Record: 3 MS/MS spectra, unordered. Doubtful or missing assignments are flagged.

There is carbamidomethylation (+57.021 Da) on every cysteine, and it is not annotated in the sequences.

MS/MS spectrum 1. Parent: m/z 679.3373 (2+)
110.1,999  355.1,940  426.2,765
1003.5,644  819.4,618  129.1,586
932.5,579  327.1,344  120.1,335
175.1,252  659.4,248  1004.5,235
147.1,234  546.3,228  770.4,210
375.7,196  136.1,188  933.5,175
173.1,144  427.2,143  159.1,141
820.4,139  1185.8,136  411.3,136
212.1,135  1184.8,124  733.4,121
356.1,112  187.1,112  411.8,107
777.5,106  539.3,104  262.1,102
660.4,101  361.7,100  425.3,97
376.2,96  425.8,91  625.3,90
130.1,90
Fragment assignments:
m/z 355.1: b3
m/z 426.2: b4
m/z 1003.5: y8
m/z 819.4: y6
m/z 932.5: y7
m/z 327.1: a3
m/z 175.1: y1
m/z 1004.5: y8 isotope
m/z 933.5: y7 isotope
m/z 427.2: b4 isotope
m/z 159.1: immonium W
m/z 820.4: y6 isotope
m/z 356.1: b3 isotope
m/z 539.3: b5
Peptide candidates: {"QILALTGWGY(+79.97)R": "probable", "QILALT(+79.97)GWGYR": "unlikely"}
The fragments leave the site open.
Intensity explained: 50% | Protein match: Maspardin (SPG21, Q9NZD8) | Residues: 62-72 | Neutral mass: 1356.660 Da | Order not fixed by the main ion series: Q1-L3, T6-Y10

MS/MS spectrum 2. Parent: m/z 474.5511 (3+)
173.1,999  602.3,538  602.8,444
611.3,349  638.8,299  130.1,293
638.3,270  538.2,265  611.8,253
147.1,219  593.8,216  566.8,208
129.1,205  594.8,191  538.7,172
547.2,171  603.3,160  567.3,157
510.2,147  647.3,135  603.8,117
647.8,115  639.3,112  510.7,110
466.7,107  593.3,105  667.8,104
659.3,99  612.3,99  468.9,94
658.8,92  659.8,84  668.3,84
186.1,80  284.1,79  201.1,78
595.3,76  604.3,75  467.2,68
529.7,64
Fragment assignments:
m/z 602.8: b9 2+
m/z 130.1: b1
m/z 147.1: y1
m/z 593.8: b9-H2O 2+
m/z 129.1: y1-H2O
m/z 538.7: b8 2+
m/z 647.3: y10 2+
m/z 468.9: parent-H2O 3+
m/z 201.1: y2-NH3
m/z 529.7: b8-H2O 2+
Peptide candidates: {"(+42.01)-SRWWPS(+79.97)GPQAK": "likely", "(+42.01)-S(+79.97)RWWPSGPQAK": "unlikely"}
The fragments leave the site open.
Neutral mass: 1420.631 Da

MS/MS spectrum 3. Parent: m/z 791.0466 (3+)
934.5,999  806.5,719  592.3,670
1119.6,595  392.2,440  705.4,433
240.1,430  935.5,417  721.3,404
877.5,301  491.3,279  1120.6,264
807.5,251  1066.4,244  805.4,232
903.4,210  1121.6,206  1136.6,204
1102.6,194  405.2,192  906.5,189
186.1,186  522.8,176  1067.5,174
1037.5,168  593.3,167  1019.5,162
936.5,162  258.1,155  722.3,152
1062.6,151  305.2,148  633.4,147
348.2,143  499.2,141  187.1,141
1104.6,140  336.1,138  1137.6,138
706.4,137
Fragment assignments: -
Peptide candidates: no peptide assigned
Neutral mass: 2370.118 Da

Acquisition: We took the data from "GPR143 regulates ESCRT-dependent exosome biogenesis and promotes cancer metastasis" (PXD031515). Sampled organism(s): Homo sapiens. Instrument: Q Exactive. MS2 resolution: low (0.5 m/z tolerance).